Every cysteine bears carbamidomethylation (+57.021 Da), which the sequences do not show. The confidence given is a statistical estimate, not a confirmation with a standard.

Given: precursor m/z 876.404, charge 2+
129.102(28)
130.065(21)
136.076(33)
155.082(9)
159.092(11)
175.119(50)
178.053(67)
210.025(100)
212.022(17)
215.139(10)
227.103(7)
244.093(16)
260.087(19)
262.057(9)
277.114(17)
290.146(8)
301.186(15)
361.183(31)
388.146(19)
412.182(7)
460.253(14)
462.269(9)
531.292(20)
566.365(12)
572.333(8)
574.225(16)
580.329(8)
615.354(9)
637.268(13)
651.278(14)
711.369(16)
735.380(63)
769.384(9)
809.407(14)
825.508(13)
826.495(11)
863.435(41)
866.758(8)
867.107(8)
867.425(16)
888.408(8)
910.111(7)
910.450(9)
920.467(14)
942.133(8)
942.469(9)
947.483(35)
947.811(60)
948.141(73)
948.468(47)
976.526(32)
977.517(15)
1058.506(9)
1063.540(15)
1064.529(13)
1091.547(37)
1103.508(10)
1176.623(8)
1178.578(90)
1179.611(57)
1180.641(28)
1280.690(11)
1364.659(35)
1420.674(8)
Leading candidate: SGDQWSDLQGFAVADR
Match probability: 99%
Mods: none | Calculated mass: 1750.7911 Da | Cleavages seen: 12 of 15 | Measured neutral mass: 1750.793 Da
What each peak is:
* 1178.578 = y11
* 735.380 = y7
* 175.119 = y1
* 863.435 = y8
* 1091.547 = y10
* 1364.659 = y12
* 976.526 = y9
* 361.183 = y3
* 531.292 = y5
* 260.087 = b3
* 388.146 = b4
* 574.225 = b5
* 460.253 = y4
* 159.092 = imm W
* 290.146 = y2

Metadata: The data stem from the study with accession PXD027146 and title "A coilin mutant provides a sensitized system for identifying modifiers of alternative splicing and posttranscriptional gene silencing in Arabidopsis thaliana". The sample derives from Arabidopsis thaliana. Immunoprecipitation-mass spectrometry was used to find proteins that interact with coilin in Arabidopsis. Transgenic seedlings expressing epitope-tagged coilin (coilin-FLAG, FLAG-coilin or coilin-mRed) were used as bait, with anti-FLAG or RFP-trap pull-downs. Conditions of this sample: strain: Col-0; material: seedlings; time: 2 weeks old. The sample was digested using trypsin. These are HCD spectra acquired on Q Exactive.